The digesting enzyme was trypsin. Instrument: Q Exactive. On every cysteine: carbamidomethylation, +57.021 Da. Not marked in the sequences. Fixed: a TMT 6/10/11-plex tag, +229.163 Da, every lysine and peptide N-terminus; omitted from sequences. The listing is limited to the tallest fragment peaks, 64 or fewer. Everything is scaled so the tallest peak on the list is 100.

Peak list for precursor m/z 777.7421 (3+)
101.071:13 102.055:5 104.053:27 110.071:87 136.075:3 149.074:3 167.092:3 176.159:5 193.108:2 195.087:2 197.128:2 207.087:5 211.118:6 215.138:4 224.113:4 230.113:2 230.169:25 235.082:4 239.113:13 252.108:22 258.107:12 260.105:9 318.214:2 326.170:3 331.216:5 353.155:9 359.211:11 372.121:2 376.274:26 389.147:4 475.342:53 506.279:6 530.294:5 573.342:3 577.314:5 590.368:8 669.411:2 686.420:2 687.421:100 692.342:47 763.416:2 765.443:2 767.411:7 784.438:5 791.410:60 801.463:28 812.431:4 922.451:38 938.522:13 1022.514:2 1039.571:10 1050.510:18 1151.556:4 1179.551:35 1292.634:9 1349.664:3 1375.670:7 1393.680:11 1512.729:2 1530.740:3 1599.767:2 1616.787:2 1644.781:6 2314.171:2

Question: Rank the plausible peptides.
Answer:
* EFADVMQEITHNPDVK	confident, 99%

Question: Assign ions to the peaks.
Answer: 376.27 (y1), 475.34 (y2), 590.37 (y3), 687.42 (y4), 801.46 (y5), 938.52 (y6), 1039.57 (y7), 359.21 (b1), 506.28 (b2), 577.31 (b3), 692.34 (b4), 791.41 (b5), 922.45 (b6), 1050.51 (b7), 1179.55 (b8), 1292.63 (b9), 1393.68 (b10), 1530.74 (b11), 1644.78 (b12), 573.34 (y3-NH3), 669.41 (y4-H2O), 784.44 (y5-NH3), 1375.67 (b10-H2O), 1512.73 (b11-H2O), 331.22 (a1), 763.42 (a5), 1022.51 (a7), 1151.56 (a8), 1616.79 (a12), 197.13 (internal IT-H2O), 211.12 (internal TH-CO), 215.14 (internal IT), 224.11 (internal HN-CO), 230.11 (internal QE-CO), 239.11 (internal TH), 252.11 (internal HN), 258.11 (internal QE), 260.11 (internal MQ), 353.16 (internal THN), 389.15 (internal MQE), 101.07 (Imm-Q), 102.06 (Imm-E), 104.05 (Imm-M), 110.07 (Imm-H), 230.17 (intact tag)